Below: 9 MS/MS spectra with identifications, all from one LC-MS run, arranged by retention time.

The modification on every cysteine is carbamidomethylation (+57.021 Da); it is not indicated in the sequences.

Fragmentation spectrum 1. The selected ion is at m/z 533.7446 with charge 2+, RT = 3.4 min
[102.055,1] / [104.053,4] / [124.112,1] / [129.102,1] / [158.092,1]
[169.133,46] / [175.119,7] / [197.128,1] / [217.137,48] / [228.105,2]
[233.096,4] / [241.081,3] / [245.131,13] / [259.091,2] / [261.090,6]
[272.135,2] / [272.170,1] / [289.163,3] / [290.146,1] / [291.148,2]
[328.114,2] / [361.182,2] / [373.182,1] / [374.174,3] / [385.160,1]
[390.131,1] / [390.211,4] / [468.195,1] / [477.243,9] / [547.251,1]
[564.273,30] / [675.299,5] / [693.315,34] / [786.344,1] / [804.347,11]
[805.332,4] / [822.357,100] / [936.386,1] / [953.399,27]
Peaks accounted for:
- 175.119: y1
- 289.163: y2
- 390.211: y3
- 477.243: y4
- 564.273: y5
- 693.315: y6
- 822.357: y7
- 953.399: y8
- 245.131: b2
- 374.174: b3
- 158.092: y1-NH3
- 272.135: y2-NH3
- 373.182: y3-NH3
- 547.251: y5-NH3
- 675.299: y6-H2O
- 804.347: y7-H2O
- 805.332: y7-NH3
- 468.195: y8-H2O 2+
- 217.137: a2
- 233.096: internal-ME-CO
- 241.081: internal-EE-H2O
- 259.091: internal-EE
- 261.090: internal-ME
- 390.131: internal-MEE
- 102.055: immonium E
- 104.053: immonium M
Best hit: LMEESSTNR (99%)
Modifications: none
Chemical formula: C41H71N13O18S
Theoretical neutral mass: 1065.4761 Da
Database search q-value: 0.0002
Precursor neutral mass: 1065.475 Da
Residues the ladder does not order: none

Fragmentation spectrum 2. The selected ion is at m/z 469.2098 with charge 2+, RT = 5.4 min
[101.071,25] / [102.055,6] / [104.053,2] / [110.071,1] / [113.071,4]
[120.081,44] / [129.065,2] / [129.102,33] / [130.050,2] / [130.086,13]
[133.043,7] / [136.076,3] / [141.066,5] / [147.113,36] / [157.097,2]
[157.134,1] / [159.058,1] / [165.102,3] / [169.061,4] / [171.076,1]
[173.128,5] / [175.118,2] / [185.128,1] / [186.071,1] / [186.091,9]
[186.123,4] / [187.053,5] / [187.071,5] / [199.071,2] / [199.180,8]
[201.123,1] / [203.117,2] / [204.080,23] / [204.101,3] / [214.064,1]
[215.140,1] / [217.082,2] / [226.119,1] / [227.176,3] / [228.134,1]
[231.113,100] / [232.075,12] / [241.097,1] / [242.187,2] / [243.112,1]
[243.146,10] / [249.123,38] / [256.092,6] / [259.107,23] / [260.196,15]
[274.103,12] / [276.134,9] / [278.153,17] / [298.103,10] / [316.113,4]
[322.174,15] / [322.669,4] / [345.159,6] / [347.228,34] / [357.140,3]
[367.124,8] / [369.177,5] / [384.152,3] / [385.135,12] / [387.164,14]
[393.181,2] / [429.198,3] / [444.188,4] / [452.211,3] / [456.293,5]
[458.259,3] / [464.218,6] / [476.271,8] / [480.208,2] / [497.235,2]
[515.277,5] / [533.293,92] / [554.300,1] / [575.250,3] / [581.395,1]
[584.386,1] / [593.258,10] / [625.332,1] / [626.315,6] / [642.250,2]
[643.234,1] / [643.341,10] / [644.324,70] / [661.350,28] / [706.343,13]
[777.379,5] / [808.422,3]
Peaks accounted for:
- 147.113: y1
- 278.153: y2
- 393.181: y3
- 464.218: y4
- 593.258: y5
- 706.343: y6
- 777.379: y7
- 232.075: b2
- 345.159: b3
- 129.102: y1-H2O
- 130.086: y1-NH3
- 575.250: y5-H2O
- 214.064: b2-H2O
- 642.250: b6-H2O
- 133.043: a1
- 204.080: a2
- 102.055: immonium E
- 104.053: immonium M
Best hit: CAIEADMK (99%)
Modifications: only the fixed ones
Chemical formula: C37H64N10O14S2
Theoretical neutral mass: 936.4045 Da
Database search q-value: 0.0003
Precursor neutral mass: 936.405 Da
Residues the ladder does not order: none

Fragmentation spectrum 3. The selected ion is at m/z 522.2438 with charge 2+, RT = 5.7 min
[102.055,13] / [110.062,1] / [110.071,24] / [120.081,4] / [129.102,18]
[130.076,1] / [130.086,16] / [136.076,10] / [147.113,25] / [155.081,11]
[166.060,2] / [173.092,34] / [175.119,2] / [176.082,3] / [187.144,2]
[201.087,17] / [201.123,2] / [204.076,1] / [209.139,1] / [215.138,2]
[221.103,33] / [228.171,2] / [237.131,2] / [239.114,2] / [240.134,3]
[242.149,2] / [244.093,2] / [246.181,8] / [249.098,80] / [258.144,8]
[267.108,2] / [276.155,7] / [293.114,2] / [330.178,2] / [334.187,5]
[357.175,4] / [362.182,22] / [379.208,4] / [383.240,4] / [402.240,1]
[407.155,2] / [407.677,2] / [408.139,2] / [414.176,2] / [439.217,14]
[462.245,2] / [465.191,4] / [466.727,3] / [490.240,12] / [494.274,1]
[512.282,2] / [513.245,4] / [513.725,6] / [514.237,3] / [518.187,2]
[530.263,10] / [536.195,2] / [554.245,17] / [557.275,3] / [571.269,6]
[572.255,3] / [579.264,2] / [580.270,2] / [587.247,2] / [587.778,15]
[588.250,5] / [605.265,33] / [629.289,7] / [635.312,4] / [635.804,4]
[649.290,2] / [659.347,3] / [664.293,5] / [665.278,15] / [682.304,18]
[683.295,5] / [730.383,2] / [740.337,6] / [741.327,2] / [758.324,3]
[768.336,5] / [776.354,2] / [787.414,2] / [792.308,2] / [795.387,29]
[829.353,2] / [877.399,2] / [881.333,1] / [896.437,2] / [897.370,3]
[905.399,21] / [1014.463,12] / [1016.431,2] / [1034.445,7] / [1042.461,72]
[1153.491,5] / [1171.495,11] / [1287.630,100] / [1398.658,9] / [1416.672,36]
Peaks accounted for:
- 147.113: y1
- 276.155: y2
- 439.217: y3
- 554.245: y4
- 682.304: y5
- 795.387: y6
- 466.727: y7 2+
- 249.098: b2
- 362.182: b3
- 490.240: b4
- 605.265: b5
- 768.336: b6
- 897.370: b7
- 129.102: y1-H2O
- 130.086: y1-NH3
- 258.144: y2-H2O
- 664.293: y5-H2O
- 665.278: y5-NH3
- 221.103: a2
- 334.187: a3
- 462.245: a4
- 740.337: a6
- 513.725: precursor-NH3 2+
- 242.149: internal-LQ
- 244.093: internal-QD
- 293.114: internal-YE
- 357.175: internal-LQD
- 379.208: internal-HLQ
- 407.155: internal-QDY
- 408.139: internal-DYE
- 536.195: internal-QDYE
- 102.055: immonium E
- 110.071: immonium H
- 136.076: immonium Y
Best hit: (pyro)-QHLQDYEK (99%)
Modifications: cyclisation to pyroglutamate on the N-terminus
Chemical formula: C46H66N12O16
Theoretical neutral mass: 1042.4720 Da
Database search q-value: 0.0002
Precursor neutral mass: 1042.473 Da
Residues the ladder does not order: none

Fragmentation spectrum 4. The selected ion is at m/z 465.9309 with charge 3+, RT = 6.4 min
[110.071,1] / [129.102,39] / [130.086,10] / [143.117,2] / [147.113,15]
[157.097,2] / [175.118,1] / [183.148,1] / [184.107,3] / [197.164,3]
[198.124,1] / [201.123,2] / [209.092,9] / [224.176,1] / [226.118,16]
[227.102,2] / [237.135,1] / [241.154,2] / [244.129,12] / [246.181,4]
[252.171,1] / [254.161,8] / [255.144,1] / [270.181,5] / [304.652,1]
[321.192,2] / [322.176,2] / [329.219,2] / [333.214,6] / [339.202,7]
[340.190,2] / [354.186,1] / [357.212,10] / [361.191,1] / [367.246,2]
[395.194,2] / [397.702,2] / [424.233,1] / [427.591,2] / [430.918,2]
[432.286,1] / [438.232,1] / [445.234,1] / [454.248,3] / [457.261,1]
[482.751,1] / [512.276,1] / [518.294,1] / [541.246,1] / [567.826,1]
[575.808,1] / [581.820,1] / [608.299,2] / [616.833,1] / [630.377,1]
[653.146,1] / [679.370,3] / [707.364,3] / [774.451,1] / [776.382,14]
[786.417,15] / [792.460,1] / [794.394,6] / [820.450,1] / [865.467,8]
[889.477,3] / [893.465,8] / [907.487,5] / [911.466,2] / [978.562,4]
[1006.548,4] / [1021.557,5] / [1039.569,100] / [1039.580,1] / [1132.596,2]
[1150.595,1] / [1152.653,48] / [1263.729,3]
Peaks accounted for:
- 147.113: y1
- 246.181: y2
- 333.214: y3
- 786.417: y7
- 1039.569: y9
- 1152.653: y10
- 427.591: y11 3+
- 244.129: b2
- 357.212: b3
- 482.751: b8 2+
- 1150.595: b10
- 575.808: b10 2+
- 129.102: y1-H2O
- 130.086: y1-NH3
- 1021.557: y9-H2O
- 567.826: y10-H2O 2+
- 1263.729: y11-NH3
- 226.118: b2-H2O
- 227.102: b2-NH3
- 339.202: b3-H2O
- 340.190: b3-NH3
- 1132.596: b10-H2O
- 329.219: a3
- 254.161: internal-PR
- 367.246: internal-LPR
- 541.246: internal-PPCVS
- 608.299: internal-PRPPC
- 707.364: internal-PRPPCV
Best hit: DKLPRPPCVSVK (99%)
Modifications: only the fixed ones
Chemical formula: C61H106N18O17S
Theoretical neutral mass: 1394.7704 Da
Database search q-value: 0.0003
Precursor neutral mass: 1394.771 Da
Residues the ladder does not order: P4-R5, P6-C8

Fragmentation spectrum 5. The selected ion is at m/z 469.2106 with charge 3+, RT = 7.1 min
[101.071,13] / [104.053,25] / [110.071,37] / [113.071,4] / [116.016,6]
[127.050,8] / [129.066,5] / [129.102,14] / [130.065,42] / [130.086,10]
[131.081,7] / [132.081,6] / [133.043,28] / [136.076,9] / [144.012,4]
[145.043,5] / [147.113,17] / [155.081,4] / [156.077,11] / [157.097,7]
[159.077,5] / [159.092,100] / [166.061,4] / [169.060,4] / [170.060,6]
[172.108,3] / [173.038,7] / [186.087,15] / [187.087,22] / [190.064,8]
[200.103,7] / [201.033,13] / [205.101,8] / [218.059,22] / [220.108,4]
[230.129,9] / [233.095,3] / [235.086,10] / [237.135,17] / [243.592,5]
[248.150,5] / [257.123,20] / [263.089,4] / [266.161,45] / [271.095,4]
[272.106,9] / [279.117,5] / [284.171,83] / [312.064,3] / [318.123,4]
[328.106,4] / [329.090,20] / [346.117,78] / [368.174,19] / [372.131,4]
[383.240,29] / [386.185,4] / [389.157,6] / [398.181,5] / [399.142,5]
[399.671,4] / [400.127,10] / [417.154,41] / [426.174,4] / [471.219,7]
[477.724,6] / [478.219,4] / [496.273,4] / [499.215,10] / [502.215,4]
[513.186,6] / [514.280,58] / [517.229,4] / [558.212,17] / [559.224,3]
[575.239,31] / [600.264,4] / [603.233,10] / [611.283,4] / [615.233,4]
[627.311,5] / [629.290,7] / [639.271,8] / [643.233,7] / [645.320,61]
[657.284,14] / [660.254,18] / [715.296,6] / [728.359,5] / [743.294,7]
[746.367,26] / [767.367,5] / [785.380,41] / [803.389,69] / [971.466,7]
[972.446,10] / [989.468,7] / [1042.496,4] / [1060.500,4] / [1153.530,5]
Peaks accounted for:
- 147.113: y1
- 284.171: y2
- 383.240: y3
- 514.280: y4
- 645.320: y5
- 746.367: y6
- 803.389: y7
- 989.468: y8
- 1060.500: y9
- 218.059: b2
- 346.117: b3
- 417.154: b4
- 603.233: b5
- 660.254: b6
- 129.102: y1-H2O
- 130.086: y1-NH3
- 266.161: y2-H2O
- 496.273: y4-H2O
- 728.359: y6-H2O
- 785.380: y7-H2O
- 971.466: y8-H2O
- 972.446: y8-NH3
- 1042.496: y9-H2O
- 328.106: b3-H2O
- 329.090: b3-NH3
- 399.142: b4-H2O
- 400.127: b4-NH3
- 643.233: b6-NH3
- 743.294: b7-H2O
- 133.043: a1
- 190.064: a2
- 318.123: a3
- 389.157: a4
- 575.239: a5
- 131.081: internal-GT-CO
- 159.077: internal-GT
- 172.108: internal-QA-CO
- 186.087: internal-GQ
- 200.103: internal-QA
- 205.101: internal-TM-CO
- 233.095: internal-TM
- 237.135: internal-VH
- 257.123: internal-GQA
- 263.089: internal-MM
- 368.174: internal-MVH
- 386.185: internal-QAW
- 499.215: internal-MMVH
- 101.071: immonium Q
- 104.053: immonium M
- 110.071: immonium H
- 159.092: immonium W
Best hit: CGQAWGTMMVHK (99%)
Modifications: only the fixed ones
Chemical formula: C59H92N18O16S3
Theoretical neutral mass: 1404.6101 Da
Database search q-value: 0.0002
Precursor neutral mass: 1404.610 Da
Residues the ladder does not order: C1-G2

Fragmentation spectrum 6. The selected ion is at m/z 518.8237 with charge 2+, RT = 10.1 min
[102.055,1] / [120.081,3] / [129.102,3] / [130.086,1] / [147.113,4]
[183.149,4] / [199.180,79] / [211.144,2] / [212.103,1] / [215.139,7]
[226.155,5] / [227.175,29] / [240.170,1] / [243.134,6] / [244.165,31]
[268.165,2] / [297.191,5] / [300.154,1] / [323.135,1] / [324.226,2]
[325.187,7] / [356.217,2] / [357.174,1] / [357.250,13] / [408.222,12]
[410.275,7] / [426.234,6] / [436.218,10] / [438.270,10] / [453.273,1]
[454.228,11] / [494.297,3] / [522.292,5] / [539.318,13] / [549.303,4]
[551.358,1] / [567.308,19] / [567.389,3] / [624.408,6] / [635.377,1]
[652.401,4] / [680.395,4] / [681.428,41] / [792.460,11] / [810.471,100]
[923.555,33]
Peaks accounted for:
- 147.113: y1
- 244.165: y2
- 357.250: y3
- 567.389: y5
- 624.408: y6
- 681.428: y7
- 810.471: y8
- 923.555: y9
- 227.175: b2
- 356.217: b3
- 567.308: b6
- 680.395: b7
- 129.102: y1-H2O
- 130.086: y1-NH3
- 226.155: y2-H2O
- 792.460: y8-H2O
- 453.273: y9-H2O 2+
- 549.303: b6-H2O
- 199.180: a2
- 539.318: a6
- 652.401: a7
- 183.149: internal-PI-CO
- 211.144: internal-PI
- 212.103: internal-GGP
- 215.139: internal-LE-CO
- 243.134: internal-LE
- 268.165: internal-GPI
- 300.154: internal-LEG
- 324.226: internal-PIL
- 325.187: internal-GGPI
- 357.174: internal-LEGG
- 102.055: immonium E
Best hit: ILEGGPILPK (99%)
Modifications: none
Chemical formula: C49H85N11O13
Theoretical neutral mass: 1035.6328 Da
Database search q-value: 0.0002
Precursor neutral mass: 1035.633 Da
Residues the ladder does not order: none

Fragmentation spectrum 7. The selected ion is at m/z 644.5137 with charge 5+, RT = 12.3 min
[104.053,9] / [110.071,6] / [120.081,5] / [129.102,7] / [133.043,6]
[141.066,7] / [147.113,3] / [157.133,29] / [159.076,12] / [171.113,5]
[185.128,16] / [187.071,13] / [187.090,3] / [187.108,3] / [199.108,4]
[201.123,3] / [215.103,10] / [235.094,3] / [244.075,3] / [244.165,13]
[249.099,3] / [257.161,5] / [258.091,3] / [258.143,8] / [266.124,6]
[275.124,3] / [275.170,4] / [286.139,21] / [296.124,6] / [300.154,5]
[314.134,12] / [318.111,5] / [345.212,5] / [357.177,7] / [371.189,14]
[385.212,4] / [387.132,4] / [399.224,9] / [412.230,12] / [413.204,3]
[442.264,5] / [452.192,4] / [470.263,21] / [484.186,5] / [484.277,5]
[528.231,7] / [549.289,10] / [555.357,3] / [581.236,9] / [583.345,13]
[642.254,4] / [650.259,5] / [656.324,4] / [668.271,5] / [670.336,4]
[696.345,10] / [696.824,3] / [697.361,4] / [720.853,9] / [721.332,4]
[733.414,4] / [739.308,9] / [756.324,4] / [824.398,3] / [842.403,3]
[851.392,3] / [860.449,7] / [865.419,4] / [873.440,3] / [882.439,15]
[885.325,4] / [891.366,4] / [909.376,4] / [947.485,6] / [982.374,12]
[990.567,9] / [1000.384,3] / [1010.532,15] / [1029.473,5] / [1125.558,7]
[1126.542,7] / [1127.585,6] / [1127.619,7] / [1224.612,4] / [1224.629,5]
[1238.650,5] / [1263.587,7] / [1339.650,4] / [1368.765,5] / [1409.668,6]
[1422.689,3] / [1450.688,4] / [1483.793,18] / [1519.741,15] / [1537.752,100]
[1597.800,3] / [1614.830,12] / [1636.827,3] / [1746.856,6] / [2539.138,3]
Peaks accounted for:
- 147.113: y1
- 275.170: y2
- 412.230: y3
- 549.289: y4
- 882.439: y6
- 1010.532: y7
- 1125.558: y8
- 1224.629: y9
- 1339.650: y10
- 670.336: y10 2+
- 720.853: y11 2+
- 1537.752: y12
- 1636.827: y13
- 2539.138: y21
- 185.128: b2
- 399.224: b4
- 470.263: b5
- 583.345: b6
- 129.102: y1-H2O
- 257.161: y2-H2O
- 258.143: y2-NH3
- 865.419: y6-NH3
- 1422.689: y11-H2O
- 1519.741: y12-H2O
- 157.133: a2
- 442.264: a5
- 141.066: internal-SA-H2O
- 159.076: internal-SA
- 171.113: internal-PT-CO
- 187.071: internal-DA
- 187.108: internal-VD-CO
- 199.108: internal-PT
- 201.123: internal-TV
- 215.103: internal-VD
- 258.091: internal-PC
- 266.124: internal-HQ
- 275.124: internal-HH
- 286.139: internal-VDA
- 296.124: internal-PTD-H2O
- 300.154: internal-DAL
- 314.134: internal-PTD
- 387.132: internal-PCE
- 413.204: internal-VPTD
- 484.186: internal-PPCE
- 528.231: internal-PTDVD
- 581.236: internal-PPPCE
- 642.254: internal-PPCESA
- 656.324: internal-PTDVDK
- 668.271: internal-PPPCES
- 110.071: immonium H
- 120.081: immonium F
- 133.043: immonium C(cam)
Best hit: AIVDALPPPCESACTVPTDVDKWFHHQK (98%)
Modifications: only the fixed ones
Chemical formula: C143H216N38O43S2
Theoretical neutral mass: 3217.5325 Da
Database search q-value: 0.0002
Precursor neutral mass: 3217.532 Da
Residues the ladder does not order: A1-I2, V3-D4, P8-T15, W23-F24

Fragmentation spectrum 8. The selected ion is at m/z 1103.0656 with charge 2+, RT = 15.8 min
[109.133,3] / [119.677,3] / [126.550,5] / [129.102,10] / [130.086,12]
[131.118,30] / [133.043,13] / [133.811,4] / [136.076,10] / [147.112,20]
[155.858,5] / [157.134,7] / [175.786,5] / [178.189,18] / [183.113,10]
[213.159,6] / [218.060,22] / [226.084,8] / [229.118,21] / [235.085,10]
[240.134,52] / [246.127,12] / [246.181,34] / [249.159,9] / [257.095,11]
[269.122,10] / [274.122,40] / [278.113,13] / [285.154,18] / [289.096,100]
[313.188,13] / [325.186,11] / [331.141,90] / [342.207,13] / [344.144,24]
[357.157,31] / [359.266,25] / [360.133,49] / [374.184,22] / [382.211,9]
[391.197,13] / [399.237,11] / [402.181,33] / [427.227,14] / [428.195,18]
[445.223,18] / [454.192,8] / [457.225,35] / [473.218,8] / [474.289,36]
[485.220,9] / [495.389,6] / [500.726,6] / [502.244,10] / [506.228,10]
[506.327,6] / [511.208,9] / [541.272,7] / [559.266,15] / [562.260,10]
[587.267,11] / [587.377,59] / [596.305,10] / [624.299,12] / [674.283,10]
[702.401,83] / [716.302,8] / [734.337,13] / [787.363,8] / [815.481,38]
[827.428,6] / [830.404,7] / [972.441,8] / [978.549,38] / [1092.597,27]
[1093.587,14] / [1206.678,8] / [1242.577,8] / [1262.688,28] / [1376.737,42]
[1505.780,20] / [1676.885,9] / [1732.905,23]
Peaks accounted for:
- 147.112: y1
- 246.181: y2
- 359.266: y3
- 474.289: y4
- 587.377: y5
- 702.401: y6
- 815.481: y7
- 978.549: y8
- 1092.597: y9
- 1262.688: y11
- 1376.737: y12
- 1505.780: y13
- 1732.905: y16
- 274.122: b2
- 331.141: b3
- 402.181: b4
- 473.218: b5
- 587.267: b7
- 129.102: y1-H2O
- 130.086: y1-NH3
- 246.127: a2
- 374.184: a4
- 445.223: a5
- 559.266: a7
- 213.159: internal-LV
- 218.060: internal-CG
- 229.118: internal-ID
- 278.113: internal-NY
- 285.154: internal-NGL
- 289.096: internal-CGA
- 344.144: internal-DLD
- 360.133: internal-CGAA
- 391.197: internal-LNY
- 457.225: internal-IDLD
- 133.043: immonium C(cam)
- 136.076: immonium Y
Best hit: LCGAAGGLENGLNYIDLDLVK (99%)
Modifications: only the fixed ones
Chemical formula: C96H157N25O32S
Theoretical neutral mass: 2204.1147 Da
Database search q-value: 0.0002
Precursor neutral mass: 2204.117 Da
Residues the ladder does not order: L1-C2, G11-L12

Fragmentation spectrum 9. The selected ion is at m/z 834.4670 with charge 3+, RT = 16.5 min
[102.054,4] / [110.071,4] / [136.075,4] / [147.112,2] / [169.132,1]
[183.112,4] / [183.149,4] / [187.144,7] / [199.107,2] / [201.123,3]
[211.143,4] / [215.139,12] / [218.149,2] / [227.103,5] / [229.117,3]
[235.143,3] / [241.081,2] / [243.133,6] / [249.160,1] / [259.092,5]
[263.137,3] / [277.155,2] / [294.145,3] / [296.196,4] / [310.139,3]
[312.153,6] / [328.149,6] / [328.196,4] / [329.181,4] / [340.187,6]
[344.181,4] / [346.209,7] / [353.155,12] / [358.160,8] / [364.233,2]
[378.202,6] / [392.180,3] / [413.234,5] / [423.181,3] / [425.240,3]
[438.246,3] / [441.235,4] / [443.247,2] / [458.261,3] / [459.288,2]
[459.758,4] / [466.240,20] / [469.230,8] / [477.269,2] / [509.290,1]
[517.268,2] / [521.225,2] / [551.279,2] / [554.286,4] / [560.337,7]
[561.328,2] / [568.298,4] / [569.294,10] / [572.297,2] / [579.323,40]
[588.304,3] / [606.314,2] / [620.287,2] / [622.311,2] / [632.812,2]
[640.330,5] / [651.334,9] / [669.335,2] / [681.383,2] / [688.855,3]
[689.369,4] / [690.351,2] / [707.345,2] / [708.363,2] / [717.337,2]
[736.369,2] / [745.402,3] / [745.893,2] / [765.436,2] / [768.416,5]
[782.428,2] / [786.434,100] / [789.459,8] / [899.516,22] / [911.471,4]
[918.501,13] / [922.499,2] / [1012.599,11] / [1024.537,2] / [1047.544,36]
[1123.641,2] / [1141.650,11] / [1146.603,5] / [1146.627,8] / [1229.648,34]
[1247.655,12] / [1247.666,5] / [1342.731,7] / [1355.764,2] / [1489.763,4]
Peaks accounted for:
- 147.112: y1
- 218.149: y2
- 346.209: y3
- 459.288: y4
- 560.337: y5
- 689.369: y6
- 786.434: y7
- 899.516: y8
- 1012.599: y9
- 1141.650: y10
- 1355.764: y12
- 353.155: b3
- 466.240: b4
- 579.323: b5
- 789.459: b7
- 918.501: b8
- 459.758: b8 2+
- 1047.544: b9
- 1146.627: b10
- 1247.666: b11
- 1489.763: b13
- 745.402: b13 2+
- 201.123: y2-NH3
- 328.196: y3-H2O
- 329.181: y3-NH3
- 768.416: y7-H2O
- 1123.641: y10-H2O
- 1229.648: b11-H2O
- 1342.731: b12-H2O
- 438.246: a4
- 183.149: internal-IP-CO
- 187.144: internal-TL-CO
- 199.107: internal-PE-CO
- 211.143: internal-IP
- 215.139: internal-TL
- 227.103: internal-PE
- 229.117: internal-EV
- 241.081: internal-EE-H2O
- 243.133: internal-LE
- 259.092: internal-EE
- 310.139: internal-PET-H2O
- 328.149: internal-PET
- 340.187: internal-PLE
- 344.181: internal-TLE
- 358.160: internal-EEV
- 364.233: internal-HII
- 441.235: internal-LPET
- 443.247: internal-EVTL
- 469.230: internal-PLEE
- 568.298: internal-PLEEV
- 569.294: internal-PETLQ
- 640.330: internal-PETLQA
- 102.054: immonium E
- 110.071: immonium H
Best hit: SQHIIPLEEVTLELLPETLQAK (99%)
Modifications: none
Chemical formula: C113H189N27O36
Theoretical neutral mass: 2500.3789 Da
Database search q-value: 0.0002
Precursor neutral mass: 2500.379 Da
Residues the ladder does not order: S1-H3, P6-L7

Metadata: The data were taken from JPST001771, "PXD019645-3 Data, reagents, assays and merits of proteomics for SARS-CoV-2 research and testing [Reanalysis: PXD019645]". Sample conditions: material: cells. Proteins were proteolysed with trypsin. The peptides were measured on Orbitrap Fusion Lumos.